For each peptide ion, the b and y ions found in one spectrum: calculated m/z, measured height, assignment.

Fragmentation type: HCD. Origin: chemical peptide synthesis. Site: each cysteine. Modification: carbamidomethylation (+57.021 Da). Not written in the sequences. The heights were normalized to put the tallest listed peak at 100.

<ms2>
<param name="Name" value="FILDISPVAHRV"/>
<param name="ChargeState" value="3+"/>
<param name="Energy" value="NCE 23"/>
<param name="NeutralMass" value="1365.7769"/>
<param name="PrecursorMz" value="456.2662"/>
<mz>118.0863 241.6453 261.1598 274.1874 339.7059 374.2438 383.2219 411.2463 439.7640 482.2834 489.2708 497.2774 553.8195 581.3518 610.3615 625.3562 678.4045 689.3868 765.4366 878.5207 993.5476</mz>
<i>3 1 20 1 14 2 13 4 11 9 2 19 100 3 11 1 26 1 13 3 2</i>
<assignment>"y1" "y4++" "b2" "y2" "y6++" "b3" "y7++" "y3" "y8++" "y4" "b4" "y9++" "y10++" "y5" "y11++" "b11++" "y6" "b6" "y7" "y8" "y9"</assignment>
</ms2>

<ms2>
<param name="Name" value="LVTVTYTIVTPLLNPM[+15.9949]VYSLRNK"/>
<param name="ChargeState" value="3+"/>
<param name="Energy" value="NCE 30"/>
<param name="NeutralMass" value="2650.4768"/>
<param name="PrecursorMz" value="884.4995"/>
<mz>147.1128 213.1598 261.1557 314.2074 413.2758 417.2568 514.3235 562.3000 617.3729 619.3215 675.8635 677.3868 732.4056 778.4345 780.4363 780.9319 831.4558 879.5047 880.9900 937.5320 988.0559 1069.5875 1120.1115 1123.5929 1188.6875 1220.1694 1237.6357 1350.7198 1560.8567 1661.9043 1760.9728</mz>
<i>6 76 4 84 7 9 12 29 15 9 5 5 3 10 25 100 56 15 46 22 27 19 17 58 8 10 37 9 40 11 8</i>
<assignment>"y1" "b2" "y2" "b3" "b4" "y3" "b5" "y9++" "y5" "y10++" "y11++" "b6" "y12++" "b7" "y6" "y13++" "y14++" "y7" "y15++" "y16++" "y17++" "y18++" "y19++" "y9" "b11" "y21++" "y10" "y11" "y13" "y14" "y15"</assignment>
</ms2>

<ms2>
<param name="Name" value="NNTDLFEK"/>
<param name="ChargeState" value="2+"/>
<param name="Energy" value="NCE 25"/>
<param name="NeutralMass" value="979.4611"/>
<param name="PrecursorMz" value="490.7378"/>
<mz>147.1128 229.0931 276.1554 330.1408 376.6949 423.2238 433.7163 445.1678 536.3079 558.2518 651.3348 752.3825 834.3629 866.4254</mz>
<i>21 41 17 4 2 33 4 3 24 1 47 100 1 20</i>
<assignment>"y1" "b2" "y2" "b3" "y6++" "y3" "y7++" "b4" "y4" "b5" "y5" "y6" "b7" "y7"</assignment>
</ms2>

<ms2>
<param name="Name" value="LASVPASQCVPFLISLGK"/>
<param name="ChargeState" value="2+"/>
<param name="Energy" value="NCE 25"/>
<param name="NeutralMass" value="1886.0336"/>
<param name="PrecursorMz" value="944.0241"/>
<mz>147.1128 185.1284 204.1343 272.1605 317.2183 371.2289 404.2504 468.2816 517.3344 539.3188 626.3508 630.4185 674.8683 754.4094 758.9133 808.4474 851.9634 874.5397 914.4400 973.6081 1013.5084 1133.6387 1261.6973 1348.7294 1370.7137 1419.7665 1483.7977 1516.8192</mz>
<i>1 7 5 16 2 9 16 1 4 1 1 2 2 1 100 6 2 20 1 4 3 6 4 6 1 3 1 42</i>
<assignment>"y1" "b2" "y2" "b3" "y3" "b4" "y4" "b5" "y5" "b6" "b7" "y6" "y12++" "b8" "y14++" "y15++" "y16++" "y8" "b9" "y9" "b10" "y10" "y11" "y12" "b13" "y13" "b14" "y14"</assignment>
</ms2>